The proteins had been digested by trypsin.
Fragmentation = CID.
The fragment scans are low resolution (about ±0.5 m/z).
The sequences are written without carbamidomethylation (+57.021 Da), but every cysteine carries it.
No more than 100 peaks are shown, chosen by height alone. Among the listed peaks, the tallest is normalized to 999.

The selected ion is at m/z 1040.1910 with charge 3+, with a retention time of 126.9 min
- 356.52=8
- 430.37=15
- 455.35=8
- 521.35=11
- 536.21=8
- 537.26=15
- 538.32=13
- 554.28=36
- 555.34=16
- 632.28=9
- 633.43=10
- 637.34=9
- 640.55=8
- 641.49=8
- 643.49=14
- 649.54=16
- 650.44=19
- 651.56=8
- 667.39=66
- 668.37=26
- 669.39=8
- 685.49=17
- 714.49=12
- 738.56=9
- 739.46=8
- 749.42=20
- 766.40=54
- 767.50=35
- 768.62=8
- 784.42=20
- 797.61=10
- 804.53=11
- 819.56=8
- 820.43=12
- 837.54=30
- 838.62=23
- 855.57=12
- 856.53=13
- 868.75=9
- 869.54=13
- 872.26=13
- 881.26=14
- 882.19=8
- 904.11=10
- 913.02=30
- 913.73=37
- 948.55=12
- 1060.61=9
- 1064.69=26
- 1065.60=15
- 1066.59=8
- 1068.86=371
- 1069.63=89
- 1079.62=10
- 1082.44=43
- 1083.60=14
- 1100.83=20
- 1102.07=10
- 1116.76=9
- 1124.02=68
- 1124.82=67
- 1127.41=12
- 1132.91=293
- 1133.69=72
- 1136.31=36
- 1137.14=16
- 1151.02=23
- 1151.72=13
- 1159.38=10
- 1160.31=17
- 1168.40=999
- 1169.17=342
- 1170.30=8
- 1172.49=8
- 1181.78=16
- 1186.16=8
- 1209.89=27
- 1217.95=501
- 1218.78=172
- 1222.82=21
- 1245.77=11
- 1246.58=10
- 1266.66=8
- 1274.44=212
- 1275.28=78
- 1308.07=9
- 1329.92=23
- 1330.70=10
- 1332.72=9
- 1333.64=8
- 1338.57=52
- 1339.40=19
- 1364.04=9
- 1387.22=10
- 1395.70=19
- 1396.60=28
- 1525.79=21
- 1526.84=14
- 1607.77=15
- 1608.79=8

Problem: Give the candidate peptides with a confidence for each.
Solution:
* ETVNQLVAQVPDSVIESETFAM[+15.9949]AGRPWK 0.99

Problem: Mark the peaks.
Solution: b5-H2O (554.28), b5-H2O M+1 (555.34), b6-H2O (667.39), b7-H2O (766.40), b8-H2O (837.54), y16(2+) (913.02), b10-H2O (1064.69), b10-H2O M+1 (1065.60), y19(2+) (1068.86), b10 (1082.44), b10 M+1 (1083.60), y20(2+) (1132.91), y21(2+) (1168.40), y22(2+) (1217.95), y23(2+) (1274.44), y24(2+) (1338.57), y12 (1396.60), y13 (1525.79), y13 M+1 (1526.84)

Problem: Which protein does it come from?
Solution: 2-oxoadipate dioxygenase/decarboxylase (B9G79_07120, A0A1Z3N7B6, Bdellovibrio bacteriovorus), residues 109 to 136.

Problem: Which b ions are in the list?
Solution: b10.

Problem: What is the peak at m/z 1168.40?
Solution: m/z: 1168.40 | Ion: y21(2+) | Description: the last 21 residues (AQVPDSVIESETFAMAGRPWK), charge 2+